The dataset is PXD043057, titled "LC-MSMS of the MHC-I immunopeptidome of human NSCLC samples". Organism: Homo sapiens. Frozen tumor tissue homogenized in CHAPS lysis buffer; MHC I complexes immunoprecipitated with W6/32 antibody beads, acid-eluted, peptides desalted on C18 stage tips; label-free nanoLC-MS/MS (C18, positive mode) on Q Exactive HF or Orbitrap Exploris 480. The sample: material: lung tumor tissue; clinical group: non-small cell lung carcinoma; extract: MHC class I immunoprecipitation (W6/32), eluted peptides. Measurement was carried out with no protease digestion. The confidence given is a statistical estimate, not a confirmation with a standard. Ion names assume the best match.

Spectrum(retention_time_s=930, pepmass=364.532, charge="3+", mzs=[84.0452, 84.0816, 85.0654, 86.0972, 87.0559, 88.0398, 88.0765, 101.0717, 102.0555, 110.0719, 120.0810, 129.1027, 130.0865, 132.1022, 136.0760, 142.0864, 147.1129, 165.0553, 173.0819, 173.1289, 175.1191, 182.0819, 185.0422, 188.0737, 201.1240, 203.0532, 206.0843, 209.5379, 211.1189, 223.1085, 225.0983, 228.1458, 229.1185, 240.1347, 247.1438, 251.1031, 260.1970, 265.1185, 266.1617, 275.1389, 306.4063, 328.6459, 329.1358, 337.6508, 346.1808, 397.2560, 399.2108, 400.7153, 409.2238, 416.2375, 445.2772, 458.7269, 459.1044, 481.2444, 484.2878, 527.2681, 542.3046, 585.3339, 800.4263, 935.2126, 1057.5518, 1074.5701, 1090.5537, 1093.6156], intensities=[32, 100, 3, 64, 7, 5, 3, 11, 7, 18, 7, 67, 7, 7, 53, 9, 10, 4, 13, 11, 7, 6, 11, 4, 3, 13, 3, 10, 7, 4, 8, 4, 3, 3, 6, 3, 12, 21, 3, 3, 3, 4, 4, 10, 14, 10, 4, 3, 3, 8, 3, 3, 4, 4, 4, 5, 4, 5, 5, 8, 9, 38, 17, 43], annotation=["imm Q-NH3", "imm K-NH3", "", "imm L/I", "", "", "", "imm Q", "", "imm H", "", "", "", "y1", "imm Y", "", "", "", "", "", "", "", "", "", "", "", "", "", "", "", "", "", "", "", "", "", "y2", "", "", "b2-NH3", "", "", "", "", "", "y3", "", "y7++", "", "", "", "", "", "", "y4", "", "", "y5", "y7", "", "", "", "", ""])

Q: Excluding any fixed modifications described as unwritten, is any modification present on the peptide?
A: No.

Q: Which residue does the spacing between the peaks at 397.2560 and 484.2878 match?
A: The residue matching the gap of 87.0318 is serine (S), residue mass 87.0320.

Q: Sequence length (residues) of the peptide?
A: Number of residues: 9.

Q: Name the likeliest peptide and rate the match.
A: KYSQTSHKL
ID confidence: 0.99

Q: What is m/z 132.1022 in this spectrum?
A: The annotation at m/z 132.1022 is y1, which stands for the last residue (L), charge 1+.

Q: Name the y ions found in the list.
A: y1, y2, y3, y4, y5 and y7.